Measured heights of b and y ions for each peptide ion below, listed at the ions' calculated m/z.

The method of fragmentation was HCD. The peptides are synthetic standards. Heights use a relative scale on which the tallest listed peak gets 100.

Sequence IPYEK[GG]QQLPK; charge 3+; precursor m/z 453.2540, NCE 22
```
147.113 : 2 = y1
211.144 : 4 = b2
244.166 : 19 = y2
357.250 : 5 = y3
373.198 : 2 = b5++
428.256 : 2 = y6++
437.227 : 3 = b6++
485.308 : 6 = y4
501.256 : 4 = b7++
503.250 : 2 = b4
557.798 : 4 = b8++
574.309 : 15 = y8++
613.367 : 3 = y5
622.835 : 100 = y9++
984.547 : 1 = y7
1001.505 : 2 = b7
```

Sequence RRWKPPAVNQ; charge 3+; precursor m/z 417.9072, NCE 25
```
147.076 : 23 = y1
261.119 : 11 = y2
411.248 : 1 = b6++
446.767 : 17 = b7++
496.301 : 64 = b8++
553.323 : 100 = b9++
```

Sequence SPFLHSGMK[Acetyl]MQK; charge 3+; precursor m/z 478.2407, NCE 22
```
147.113 : 5 = y1
185.092 : 16 = b2
291.655 : 4 = b5++
332.160 : 1 = b3
335.171 : 2 = b6++
406.212 : 2 = y3
426.209 : 6 = y7++
494.739 : 14 = y8++
514.255 : 6 = b9++
551.281 : 14 = y9++
576.317 : 5 = y4
579.775 : 2 = b10++
624.815 : 100 = y10++
673.341 : 28 = y11++
707.358 : 1 = y5
764.379 : 5 = y6
851.411 : 6 = y7
```

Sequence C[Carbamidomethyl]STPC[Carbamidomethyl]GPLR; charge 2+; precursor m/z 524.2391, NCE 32
```
175.119 : 6 = y1
248.070 : 15 = b2
301.658 : 1 = y5++
349.118 : 13 = b3
350.184 : 32 = y6++
385.256 : 3 = y3
400.708 : 5 = y7++
442.277 : 17 = y4
602.308 : 13 = y5
699.361 : 100 = y6
800.408 : 23 = y7
887.440 : 10 = y8
```

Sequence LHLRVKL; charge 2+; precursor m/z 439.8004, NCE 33
```
132.102 : 13 = y1
251.150 : 41 = b2
260.197 : 5 = y2
260.671 : 2 = b4++
359.265 : 1 = y3
364.234 : 4 = b3
374.253 : 10 = b6++
383.258 : 100 = y6++
515.366 : 16 = y4
520.335 : 5 = b4
619.404 : 3 = b5
628.450 : 84 = y5
747.499 : 5 = b6
765.509 : 19 = y6
```

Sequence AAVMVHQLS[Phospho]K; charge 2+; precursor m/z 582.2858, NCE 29
```
143.081 : 41 = b2
147.113 : 23 = y1
242.150 : 100 = b3
314.111 : 6 = y2
373.190 : 50 = b4
472.259 : 13 = b5
511.249 : 6 = y8++
609.318 : 21 = b6
692.313 : 13 = y5
737.376 : 12 = b7
791.381 : 17 = y6
850.460 : 12 = b8
922.422 : 22 = y7
1021.490 : 8 = y8
```

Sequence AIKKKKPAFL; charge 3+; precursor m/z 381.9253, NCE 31
```
132.102 : 100 = y1
185.128 : 17 = b2
279.170 : 20 = y2
349.258 : 5 = b6++
397.784 : 5 = b7++
416.276 : 4 = y7++
433.303 : 33 = b8++
447.260 : 9 = y4
480.324 : 33 = y8++
506.837 : 53 = b9++
536.866 : 17 = y9++
575.355 : 9 = y5
703.450 : 7 = y6
831.545 : 14 = y7
```

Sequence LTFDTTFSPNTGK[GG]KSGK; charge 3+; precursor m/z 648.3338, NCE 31
```
147.113 : 7 = y1
204.134 : 7 = y2
215.139 : 51 = b2
291.166 : 13 = y3
410.238 : 2 = y7++
419.261 : 10 = y4
467.259 : 2 = y8++
477.234 : 5 = b4
515.786 : 54 = y9++
559.302 : 51 = y10++
632.836 : 39 = y11++
661.399 : 3 = y5
683.360 : 49 = y12++
718.421 : 12 = y6
733.884 : 65 = y13++
791.397 : 72 = y14++
819.468 : 12 = y7
864.931 : 100 = y15++
915.455 : 39 = y16++
933.511 : 8 = y8
1030.564 : 74 = y9
1117.596 : 41 = y10
1264.664 : 14 = y11
1365.712 : 3 = y12
```

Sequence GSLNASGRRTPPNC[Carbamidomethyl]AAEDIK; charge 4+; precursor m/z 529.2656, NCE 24
```
145.061 : 20 = b2
147.113 : 7 = y1
258.145 : 4 = b3
260.197 : 35 = y2
288.155 : 7 = y5++
366.532 : 2 = b11+++
375.224 : 5 = y3
403.689 : 9 = y7++
436.897 : 7 = b13+++
490.241 : 13 = b14+++
500.768 : 5 = b10++
504.266 : 24 = y4
528.935 : 29 = y14+++
557.946 : 4 = y15+++
575.304 : 93 = y5
581.625 : 15 = y16+++
587.278 : 4 = b7
619.639 : 82 = y17+++
646.341 : 29 = y6
654.842 : 55 = b13++
657.334 : 100 = y18+++
686.338 : 4 = y12++
734.857 : 25 = b14++
770.376 : 15 = b15++
805.894 : 4 = b16++
806.371 : 9 = y7
```

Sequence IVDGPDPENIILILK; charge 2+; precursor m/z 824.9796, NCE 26
```
147.113 : 19 = y1
213.160 : 44 = b2
260.197 : 100 = y2
328.187 : 22 = b3
373.281 : 42 = y3
385.208 : 12 = b4
486.365 : 37 = y4
526.839 : 18 = y9++
584.353 : 2 = y10++
597.288 : 21 = b6
599.449 : 18 = y5
632.879 : 47 = y11++
661.390 : 47 = y12++
712.533 : 7 = y6
718.903 : 50 = y13++
768.438 : 19 = y14++
823.383 : 3 = b8
826.576 : 8 = y7
937.426 : 6 = b9
955.619 : 5 = y8
1050.510 : 14 = b10
1052.671 : 98 = y9
1163.594 : 16 = b11
1167.698 : 9 = y10
1264.751 : 41 = y11
1276.678 : 20 = b12
1321.773 : 28 = y12
1389.762 : 17 = b13
1436.800 : 59 = y13
1502.846 : 2 = b14
```

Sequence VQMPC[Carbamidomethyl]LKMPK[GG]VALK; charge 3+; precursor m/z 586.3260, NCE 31
```
147.113 : 6 = y1
228.134 : 50 = b2
260.197 : 5 = y2
331.234 : 5 = y3
359.175 : 5 = b3
385.250 : 4 = y6++
430.302 : 2 = y4
514.818 : 2 = y8++
571.360 : 2 = y9++
651.375 : 12 = y10++
699.902 : 100 = y11++
765.422 : 93 = y12++
769.493 : 22 = y6
829.451 : 13 = y13++
900.534 : 15 = y7
1028.629 : 9 = y8
1141.713 : 5 = y9
1301.743 : 2 = y10
1398.796 : 2 = y11
```